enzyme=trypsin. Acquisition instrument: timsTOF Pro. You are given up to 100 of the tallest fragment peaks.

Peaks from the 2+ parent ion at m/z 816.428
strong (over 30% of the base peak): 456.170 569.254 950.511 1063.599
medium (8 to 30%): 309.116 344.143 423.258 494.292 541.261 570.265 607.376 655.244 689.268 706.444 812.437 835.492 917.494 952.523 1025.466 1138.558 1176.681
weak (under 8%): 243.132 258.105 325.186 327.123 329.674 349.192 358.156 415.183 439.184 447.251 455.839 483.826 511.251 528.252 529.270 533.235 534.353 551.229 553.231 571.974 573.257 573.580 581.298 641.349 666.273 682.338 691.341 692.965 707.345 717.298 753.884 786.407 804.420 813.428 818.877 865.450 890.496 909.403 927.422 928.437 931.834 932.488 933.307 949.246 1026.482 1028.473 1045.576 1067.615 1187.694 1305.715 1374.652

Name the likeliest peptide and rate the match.
[Gln->pyro-Glu]-QSQELLDEVIAYIK, probability 99%

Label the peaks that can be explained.
423.258 [y3+] | 494.292 [y4+] | 607.376 [y5+] | 706.444 [y6+] | 835.492 [y7+] | 950.511 [y8+] | 1063.599 [y9+] | 1176.681 [y10+] | 1305.715 [y11+] | 327.123 [b3+] | 456.170 [b4+] | 569.254 [b5+] | 682.338 [b6+] | 1025.466 [b9+] | 1138.558 [b10+] | 1045.576 [y9-H2O+] | 309.116 [b3-H2O+] | 541.261 [a5+] | 243.132 [int(EL)] | 258.105 [int(QE)] | 344.143 [int(DEV)] | 358.156 [int(LDE)]

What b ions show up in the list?
b3, b4, b5, b6, b9 and b10.

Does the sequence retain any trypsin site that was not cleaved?
No, none.

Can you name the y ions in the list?
y3, y4, y5, y6, y7, y8, y9, y10 and y11.